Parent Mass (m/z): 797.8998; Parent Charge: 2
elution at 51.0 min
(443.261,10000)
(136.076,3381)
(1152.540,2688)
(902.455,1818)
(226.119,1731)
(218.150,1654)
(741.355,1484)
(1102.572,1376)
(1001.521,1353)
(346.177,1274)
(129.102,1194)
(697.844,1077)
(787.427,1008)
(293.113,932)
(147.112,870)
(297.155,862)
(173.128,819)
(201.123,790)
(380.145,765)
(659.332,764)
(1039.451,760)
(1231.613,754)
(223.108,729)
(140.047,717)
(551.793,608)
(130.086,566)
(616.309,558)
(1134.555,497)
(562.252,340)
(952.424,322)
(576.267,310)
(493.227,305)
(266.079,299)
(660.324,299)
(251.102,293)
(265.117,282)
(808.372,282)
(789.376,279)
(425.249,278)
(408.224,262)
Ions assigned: 443.261 -> y4 | 136.076 -> immonium Y | 1152.540 -> b10 | 902.455 -> y8 | 226.119 -> int(PQ) | 218.150 -> y2 | 741.355 -> y13^2 | 1102.572 -> y10 | 1001.521 -> y9 | 346.177 -> b3-H2O | 129.102 -> y1-H2O | 697.844 -> y12^2 | 787.427 -> y7 | 293.113 -> int(YE) | 147.112 -> y1 | 297.155 -> int(PQA) | 173.128 -> a2 | 201.123 -> b2 | 380.145 -> int(SYE) | 659.332 -> y6 | 1231.613 -> y11 | 223.108 -> int(SY-CO) | 551.793 -> y10^2 | 130.086 -> y1-NH3 | 616.309 -> y11^2 | 576.267 -> b5-H2O | 493.227 -> b4 | 251.102 -> int(SY) | 265.117 -> int(YE-CO) | 808.372 -> b7 | 425.249 -> y4-H2O
Best match: ISYETVDKTDPQAK
Match confidence: 99%
Mods: none
Formula: C69H111N17O26
Calculated monoisotopic mass: 1593.7886 Da
Matched intensity: 92%
Backbone bonds with an ion: 11 of 13
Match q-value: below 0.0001
From protein: Septin-type G domain-containing protein (NEMVEDRAFT_v1g240575, A7RTI7)
Residues: 8-21
Precursor neutral mass: 1593.785 Da

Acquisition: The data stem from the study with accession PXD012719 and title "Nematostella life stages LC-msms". Source organism: Nematostella vectensis. Digestion was done with trypsin. The mass spectrometer used was Q Exactive, with HCD as the fragmentation method.